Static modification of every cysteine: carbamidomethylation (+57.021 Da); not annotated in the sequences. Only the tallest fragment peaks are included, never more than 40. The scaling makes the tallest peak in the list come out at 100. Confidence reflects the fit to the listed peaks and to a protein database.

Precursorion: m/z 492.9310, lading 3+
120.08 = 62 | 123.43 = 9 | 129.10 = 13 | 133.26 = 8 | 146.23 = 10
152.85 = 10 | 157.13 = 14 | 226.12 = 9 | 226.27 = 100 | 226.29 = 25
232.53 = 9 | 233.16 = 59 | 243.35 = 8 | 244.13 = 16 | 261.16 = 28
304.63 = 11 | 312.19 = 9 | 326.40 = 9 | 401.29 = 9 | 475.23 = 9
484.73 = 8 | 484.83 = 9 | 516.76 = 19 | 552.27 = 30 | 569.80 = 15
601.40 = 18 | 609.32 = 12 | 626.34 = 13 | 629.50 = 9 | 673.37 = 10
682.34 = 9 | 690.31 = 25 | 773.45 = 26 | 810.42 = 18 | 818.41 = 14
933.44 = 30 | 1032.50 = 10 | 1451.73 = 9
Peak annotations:
y4: 475.23
y6 +NT: 690.31
y7 +K: 818.41
y8 +D: 933.44
y9 +V: 1032.50
y9++: 516.76
y10++ +A: 552.27
b2 +IF: 261.16
a2: 233.16
DK internal: 244.13
immonium F: 120.08
Best candidate: IFLAVDKNTGENR (very high, 99%)
Modifications: none
Elemental formula: C64H105N19O21
Calculated mass: 1475.7732 Da
Cleavages seen: 7 of 12
Source protein: Eukaryotic translation initiation factor 3 subunit G (CHLRE_06g269450v5, A0A2K3DN75)
Position in protein: 230-242
Stretches of unproven order: I1-F2, N8-T9, G10-R13

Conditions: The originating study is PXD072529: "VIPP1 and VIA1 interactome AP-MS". The study covers Synechocystis sp. PCC 6803 and Chlamydomonas reinhardtii. Digestion enzyme: trypsin. The peptide ions were fragmented by HCD.